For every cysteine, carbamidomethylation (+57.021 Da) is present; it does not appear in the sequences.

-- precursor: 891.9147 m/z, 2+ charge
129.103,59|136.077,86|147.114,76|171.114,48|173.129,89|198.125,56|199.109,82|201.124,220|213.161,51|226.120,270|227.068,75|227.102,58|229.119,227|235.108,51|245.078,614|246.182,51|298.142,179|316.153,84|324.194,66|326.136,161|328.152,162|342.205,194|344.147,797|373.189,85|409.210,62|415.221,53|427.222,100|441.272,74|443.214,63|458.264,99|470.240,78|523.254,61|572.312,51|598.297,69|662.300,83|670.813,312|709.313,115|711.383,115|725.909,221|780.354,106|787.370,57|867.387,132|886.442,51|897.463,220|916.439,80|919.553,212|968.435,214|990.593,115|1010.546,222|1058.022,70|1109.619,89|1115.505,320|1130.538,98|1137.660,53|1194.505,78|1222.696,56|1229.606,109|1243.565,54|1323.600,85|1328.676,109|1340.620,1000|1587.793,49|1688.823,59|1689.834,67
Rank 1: EDVVPQFTSAGENFDK
ID confidence: firm
Not ruled out: nothing close
Modifications: none; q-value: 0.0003; Organism: Equus caballus; Neutral mass: 1781.815 Da
Assigned peaks: y1 +K (147.114) | y3 +FD (409.210) | y4 +N (523.254) | y6 +GE (709.313) | y7 +A (780.354) | y8 +S (867.387) | y9 +T (968.435) | y10 +F (1115.505) | y11 +Q (1243.565) | y12 +P (1340.620) | y12++ (670.813) | b2 +ED (245.078) | b3 +V (344.147) | b4 +V (443.214) | b8 (916.439) | y1-H2O (129.103) | y12-NH3 (1323.600) | y12-NH3++ (662.300) | b2-H2O (227.068) | b3-H2O (326.136) | a3 (316.153) | a4 (415.221) | int. PQ-CO (198.125) | int. PQ (226.120) | int. PQF (373.189)

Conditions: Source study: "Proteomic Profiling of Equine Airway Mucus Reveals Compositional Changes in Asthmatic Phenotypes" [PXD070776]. Taxonomy: Equus caballus. Alcian Blue precipitation of mucus from cell-free BALF, resolubilisation, dialysis, FASP with Lys-C/trypsin digestion, C18 StageTip desalting; nano-LC (PepMap C18, 50 cm) on Q Exactive HF, data-dependent top-15, label-free quantification. Sample conditions: material: airway mucus from bronchoalveolar lavage fluid; extract: Alcian Blue precipitated mucus pellet, FASP tryptic digest. Enzyme used for proteolysis: trypsin. Mass spectrometer Q Exactive HF, fragmentation HCD.